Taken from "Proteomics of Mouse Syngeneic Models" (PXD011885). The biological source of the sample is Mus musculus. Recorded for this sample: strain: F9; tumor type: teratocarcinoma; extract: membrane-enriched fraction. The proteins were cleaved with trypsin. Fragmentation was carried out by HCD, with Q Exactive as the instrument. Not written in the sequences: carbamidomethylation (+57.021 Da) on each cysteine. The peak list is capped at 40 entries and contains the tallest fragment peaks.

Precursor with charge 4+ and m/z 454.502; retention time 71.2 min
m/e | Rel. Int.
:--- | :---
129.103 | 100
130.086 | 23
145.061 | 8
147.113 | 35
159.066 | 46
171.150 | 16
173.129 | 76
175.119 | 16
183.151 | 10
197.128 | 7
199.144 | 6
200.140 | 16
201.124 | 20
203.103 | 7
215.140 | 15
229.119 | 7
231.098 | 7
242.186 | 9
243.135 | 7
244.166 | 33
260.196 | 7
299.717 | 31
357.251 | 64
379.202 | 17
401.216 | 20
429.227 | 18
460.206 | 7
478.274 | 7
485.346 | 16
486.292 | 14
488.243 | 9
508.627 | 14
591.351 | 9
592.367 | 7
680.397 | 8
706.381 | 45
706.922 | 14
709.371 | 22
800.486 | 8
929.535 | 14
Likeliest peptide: DGTELELKESDIKPLK
Confidence in the match: 99%
Formula: C79H135N19O29
Cleavages seen: 8 of 15
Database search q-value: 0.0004
Annotation:
129.103 → y(1)-H2O
130.086 → y(1)-NH3
145.061 → a(2)
147.113 → y(1)
242.186 → y(2)-H2O
260.196 → y(2)
299.717 → y(5)^2
357.251 → y(3)
460.206 → int(KESD)
485.346 → y(4)
706.922 → y(12)^2
800.486 → y(7)
929.535 → y(8)